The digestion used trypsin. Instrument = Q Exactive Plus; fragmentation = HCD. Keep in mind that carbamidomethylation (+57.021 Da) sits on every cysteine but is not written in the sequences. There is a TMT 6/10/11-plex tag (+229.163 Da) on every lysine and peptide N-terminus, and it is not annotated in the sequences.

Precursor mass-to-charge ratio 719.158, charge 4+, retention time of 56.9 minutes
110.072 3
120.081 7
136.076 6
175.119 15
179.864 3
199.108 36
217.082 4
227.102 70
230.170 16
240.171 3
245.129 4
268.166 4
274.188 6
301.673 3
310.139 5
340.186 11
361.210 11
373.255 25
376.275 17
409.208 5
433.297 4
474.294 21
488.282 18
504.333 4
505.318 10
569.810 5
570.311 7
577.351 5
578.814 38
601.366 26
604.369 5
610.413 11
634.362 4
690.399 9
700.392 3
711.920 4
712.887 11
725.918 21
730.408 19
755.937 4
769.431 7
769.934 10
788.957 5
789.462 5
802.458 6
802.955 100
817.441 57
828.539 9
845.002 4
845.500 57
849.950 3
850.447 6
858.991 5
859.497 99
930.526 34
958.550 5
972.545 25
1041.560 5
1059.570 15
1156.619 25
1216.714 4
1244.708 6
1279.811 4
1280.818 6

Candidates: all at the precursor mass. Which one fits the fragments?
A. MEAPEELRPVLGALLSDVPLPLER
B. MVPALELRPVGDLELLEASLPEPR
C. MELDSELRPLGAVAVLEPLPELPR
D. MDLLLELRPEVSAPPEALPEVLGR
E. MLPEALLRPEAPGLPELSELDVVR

Option E: MLPEALLRPEAPGLPELSELDVVR. The matched b and y ions number 4 for A, 3 for B, 3 for C, 3 for D and 20 for E.

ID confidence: 99%
Marked peaks: 175.119: y1 | 199.108: int(PE-CO) | 217.082: int(SE) | 227.102: int(PE) | 230.170: cleaved tag | 268.166: int(PGL) | 274.188: y2 | 340.186: int(LPE) | 361.210: b1 | 373.255: y3 | 474.294: b2 | 488.282: y4 | 569.810: y10-H2O²⁺ | 570.311: y10-H2O²⁺ iso1 | 577.351: b8²⁺ | 578.814: y10²⁺ | 601.366: y5 | 690.399: b10²⁺ | 700.392: b4 | 725.918: b11²⁺ | 730.408: y6 | 802.955: b13²⁺ | 817.441: y7 | 859.497: b14²⁺ | 930.526: y8 | 972.545: b16²⁺ | 1041.560: y9-H2O | 1059.570: y9 | 1156.619: y10